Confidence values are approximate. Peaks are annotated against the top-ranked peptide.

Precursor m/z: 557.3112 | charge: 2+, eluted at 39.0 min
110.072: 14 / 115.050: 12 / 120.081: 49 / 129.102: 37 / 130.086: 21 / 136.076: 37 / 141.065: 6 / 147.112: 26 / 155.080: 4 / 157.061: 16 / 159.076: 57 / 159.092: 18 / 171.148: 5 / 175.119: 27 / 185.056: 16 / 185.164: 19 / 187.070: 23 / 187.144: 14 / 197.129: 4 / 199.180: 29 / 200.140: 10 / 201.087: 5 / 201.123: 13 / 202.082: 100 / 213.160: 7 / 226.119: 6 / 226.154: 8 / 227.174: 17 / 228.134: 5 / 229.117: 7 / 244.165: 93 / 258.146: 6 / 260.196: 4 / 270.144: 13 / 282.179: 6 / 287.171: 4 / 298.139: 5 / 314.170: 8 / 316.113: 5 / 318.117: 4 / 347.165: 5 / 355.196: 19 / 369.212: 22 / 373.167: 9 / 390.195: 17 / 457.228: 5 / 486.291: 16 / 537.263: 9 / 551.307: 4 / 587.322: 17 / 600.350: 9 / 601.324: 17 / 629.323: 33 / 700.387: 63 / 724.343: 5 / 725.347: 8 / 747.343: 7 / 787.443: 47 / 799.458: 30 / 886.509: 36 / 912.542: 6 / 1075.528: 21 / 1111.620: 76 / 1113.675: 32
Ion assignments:
147.112  y(1)
244.165  y(2)
486.291  y(4)
601.324  y(5)
700.387  y(6)
799.458  y(7)
912.542  y(8)
202.082  b(2)
129.102  y(1)-H2O
130.086  y(1)-NH3
226.154  y(2)-H2O
355.196  y(3)-H2O
185.056  b(2)-NH3
298.139  b(3)-NH3
287.171  a(3)
314.170  int VVD
457.228  int VDIE
Peptide: SNLVVDIEPK - very strong
Elemental formula: C49H84N12O17
Theoretical neutral mass: 1112.6077 Da
Share of listed intensity explained: 37%
Cleavages seen: 7 of 9
Source protein: Fasciclin-3 isoform X1 (LOC724243, A0A7M7MS10)
Taxon: Apis mellifera
Order not shown by the fragments: S1-N2, I7-E8

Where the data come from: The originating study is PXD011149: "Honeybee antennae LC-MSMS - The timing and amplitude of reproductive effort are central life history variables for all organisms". Organism(s): Apis mellifera. The study asks why honey bees selected for royal jelly production raise far more queens, focusing on sensory differences in nurse bees. Antennal proteomes of nurse bees from unselected Italian bees and royal jelly bees (3 colonies each) were compared by label-free quantification. Protein digestion was performed with trypsin. Note that the instrument was Q Exactive.